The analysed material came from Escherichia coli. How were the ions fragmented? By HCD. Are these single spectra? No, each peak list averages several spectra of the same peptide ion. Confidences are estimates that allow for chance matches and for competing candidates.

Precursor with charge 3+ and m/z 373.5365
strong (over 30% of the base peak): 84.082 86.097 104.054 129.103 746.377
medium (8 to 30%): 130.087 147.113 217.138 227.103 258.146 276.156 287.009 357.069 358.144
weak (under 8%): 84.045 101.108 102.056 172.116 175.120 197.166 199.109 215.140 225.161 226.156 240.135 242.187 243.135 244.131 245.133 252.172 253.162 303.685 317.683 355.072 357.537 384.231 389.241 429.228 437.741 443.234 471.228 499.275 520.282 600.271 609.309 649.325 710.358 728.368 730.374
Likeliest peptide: MLKPEMIEK - 0.99
Modified residues: none; Elemental formula: C49H87N11O14S2; Cleavages seen: 7 of 8; Protein: Bacterial non-heme ferritin (ftnA, P0A998); Order not fixed by the main ion series: M1-L2
Peak assignments: 84.045 immonium E-H2O; 84.082 immonium K-NH3; 86.097 immonium L/I; 101.108 immonium K; 102.056 immonium E; 104.054 immonium M; 129.103 y1-H2O; 130.087 y1-NH3; 147.113 y1; 199.109 internal-PE-CO; 215.140 internal-IE-CO; 217.138 a2; 226.156 internal-KP; 227.103 internal-PE; 242.187 internal-LK; 243.135 internal-IE; 245.133 b2; 258.146 y2-H2O; 276.156 y2; 358.144 internal-PEM; 389.241 y3; 429.228 y7-NH3++; 437.741 y7++; 471.228 internal-PEMI; 520.282 y4; 600.271 internal-PEMIE; 649.325 y5; 728.368 y6-H2O; 746.377 y6